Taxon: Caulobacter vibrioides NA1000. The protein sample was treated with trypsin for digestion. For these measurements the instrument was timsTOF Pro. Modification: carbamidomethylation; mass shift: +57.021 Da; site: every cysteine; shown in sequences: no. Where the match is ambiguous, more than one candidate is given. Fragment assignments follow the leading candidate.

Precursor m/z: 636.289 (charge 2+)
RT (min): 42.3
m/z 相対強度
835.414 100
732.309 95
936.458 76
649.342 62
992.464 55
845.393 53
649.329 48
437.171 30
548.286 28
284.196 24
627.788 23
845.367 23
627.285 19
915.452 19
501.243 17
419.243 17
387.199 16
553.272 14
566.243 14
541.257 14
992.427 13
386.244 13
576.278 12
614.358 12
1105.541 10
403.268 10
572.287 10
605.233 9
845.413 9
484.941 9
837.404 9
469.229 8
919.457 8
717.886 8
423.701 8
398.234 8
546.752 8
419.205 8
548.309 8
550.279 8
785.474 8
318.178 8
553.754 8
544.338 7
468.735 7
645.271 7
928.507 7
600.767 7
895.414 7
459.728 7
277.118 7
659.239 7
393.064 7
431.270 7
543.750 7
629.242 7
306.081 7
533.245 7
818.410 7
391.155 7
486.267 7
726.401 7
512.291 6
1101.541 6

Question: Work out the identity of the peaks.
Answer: 419.24 -> y3 +IMR | 548.29 -> y4 +E | 649.33 -> y5 +T | 835.41 -> y6 +W | 936.46 -> y7 +T | 468.74 -> y7++ | 437.17 -> b4 | 459.73 -> y7-H2O++ | 541.26 -> y8-H2O++ | 605.23 -> b5-H2O | 627.29 -> prec-H2O++ | 627.79 -> prec-H2O++ isotope

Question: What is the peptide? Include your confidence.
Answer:
1. DGYTWTEIMR (99%)

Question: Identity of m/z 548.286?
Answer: The ion at m/z 548.286 is y4, corresponding to the last 4 residues (EIMR), charge 1+.

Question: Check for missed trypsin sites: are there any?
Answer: No, none.

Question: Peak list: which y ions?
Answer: y3, y4, y5, y6 and y7.